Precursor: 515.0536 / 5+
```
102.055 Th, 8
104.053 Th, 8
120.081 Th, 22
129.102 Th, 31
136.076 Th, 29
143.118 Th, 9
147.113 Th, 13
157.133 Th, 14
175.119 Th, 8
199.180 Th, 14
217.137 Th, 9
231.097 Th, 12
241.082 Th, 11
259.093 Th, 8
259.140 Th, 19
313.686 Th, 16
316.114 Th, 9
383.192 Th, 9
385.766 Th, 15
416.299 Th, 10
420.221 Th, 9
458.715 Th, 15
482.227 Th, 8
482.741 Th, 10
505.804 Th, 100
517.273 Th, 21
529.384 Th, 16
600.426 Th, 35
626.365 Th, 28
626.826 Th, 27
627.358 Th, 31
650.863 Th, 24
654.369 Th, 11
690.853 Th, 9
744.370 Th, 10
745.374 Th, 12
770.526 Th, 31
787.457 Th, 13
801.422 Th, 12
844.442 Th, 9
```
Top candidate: GNRVQVILEC(+57.02)TEHKDSGMPGTSR (0.60)
Marked peaks:
102.055	imm. E
104.053	imm. M
175.119	y1
259.140	y5²⁺
420.221	y4
517.273	y5
626.826	b11-H2O²⁺
654.369	b6

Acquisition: Protease: trypsin. Recorded with HCD fragmentation (instrument: Orbitrap Exploris 480).